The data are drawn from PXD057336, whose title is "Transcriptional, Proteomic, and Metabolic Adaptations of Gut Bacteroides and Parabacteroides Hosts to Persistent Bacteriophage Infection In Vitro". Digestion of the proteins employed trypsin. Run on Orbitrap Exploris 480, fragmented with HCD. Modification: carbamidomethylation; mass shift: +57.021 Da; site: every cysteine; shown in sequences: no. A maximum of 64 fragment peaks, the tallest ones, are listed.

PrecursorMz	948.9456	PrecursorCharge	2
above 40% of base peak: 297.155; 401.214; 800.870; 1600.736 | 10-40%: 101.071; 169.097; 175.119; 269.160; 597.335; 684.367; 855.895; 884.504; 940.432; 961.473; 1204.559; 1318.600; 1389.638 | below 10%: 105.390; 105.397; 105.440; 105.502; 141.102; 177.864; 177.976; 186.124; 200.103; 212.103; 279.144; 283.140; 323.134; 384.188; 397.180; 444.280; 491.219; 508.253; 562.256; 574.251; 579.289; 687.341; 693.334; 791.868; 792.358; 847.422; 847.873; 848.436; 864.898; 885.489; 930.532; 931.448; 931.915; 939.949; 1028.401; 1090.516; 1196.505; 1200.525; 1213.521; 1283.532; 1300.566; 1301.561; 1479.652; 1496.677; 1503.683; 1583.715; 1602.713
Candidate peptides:
1. PAQPNANNENYSPVPER: 0.99
Modifications: none | Molecular formula: C80H121N25O29 | Calculated mass: 1895.8762 Da | Matched intensity: 86% | Bonds covered: 13 of 16 | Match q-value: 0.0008 | Source protein: Transcription termination factor Rho (rho, A0A412YG08) | Position in protein: 289-305 | Species: Bacteroides intestinalis
Peak labels:
| m/z | ion |
|---|---|
| 175.12 | y1 |
| 401.21 | y3 |
| 597.34 | y5 |
| 684.37 | y6 |
| 847.42 | y7 |
| 961.47 | y8 |
| 1090.52 | y9 |
| 1204.56 | y10 |
| 1318.60 | y11 |
| 1389.64 | y12 |
| 1503.68 | y13 |
| 1600.74 | y14 |
| 800.87 | y14 2+ |
| 864.90 | y15 2+ |
| 169.10 | b2 |
| 297.16 | b3 |
| 508.25 | b5 |
| 579.29 | b6 |
| 693.33 | b7 |
| 1213.52 | b11 |
| 1300.57 | b12 |
| 1496.68 | b14 |
| 384.19 | y3-NH3 |
| 1583.72 | y14-NH3 |
| 791.87 | y14-H2O 2+ |
| 792.36 | y14-NH3 2+ |
| 855.90 | y15-H2O 2+ |
| 279.14 | b3-H2O |
| 491.22 | b5-NH3 |
| 562.26 | b6-NH3 |
| 1196.51 | b11-NH3 |
| 1283.53 | b12-NH3 |
| 1479.65 | b14-NH3 |
| 141.10 | a2 |
| 269.16 | a3 |
| 940.43 | prec-NH3 2+ |
| 200.10 | internal AQ |
| 212.10 | internal PN |
| 283.14 | internal PNA |
| 397.18 | internal PNAN |
| 101.07 | imm. Q |
| 1301.56 | b12 M+1 |